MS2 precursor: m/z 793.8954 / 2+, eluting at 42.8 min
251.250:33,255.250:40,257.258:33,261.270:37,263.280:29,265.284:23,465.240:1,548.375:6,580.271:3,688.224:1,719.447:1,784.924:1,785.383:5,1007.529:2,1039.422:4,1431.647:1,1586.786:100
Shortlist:
1) (tmtpro)-C(cam)DQC(cam)GNPK(tmtpro), probability 90%
Modifications: a TMTpro tag on the N-terminus, carbamidomethylation on C1, carbamidomethylation on C4 and a TMTpro tag on K8; Calculated monoisotopic mass: 1585.7838 Da; Precursor mass error: -4.8 ppm; Cleavages seen: 4 of 7; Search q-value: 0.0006
Peak labels: 465.24 -> b1, 548.38 -> y2, 580.27 -> b2, 719.45 -> y4, 785.38 -> precursor-NH3++, 1007.53 -> y6, 1039.42 -> b6, 1586.79 -> precursor

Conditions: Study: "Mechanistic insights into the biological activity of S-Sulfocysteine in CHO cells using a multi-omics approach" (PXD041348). The sample under study is from Cricetulus griseus. Sample conditions: run type: fraction series; strain: CHO-K1 GS; material: cells; extract: tryptic peptides, high pH reversed-phase fraction; fraction: fraction 2. Proteins were cut into peptides with trypsin. Spectra were acquired on timsTOF Pro.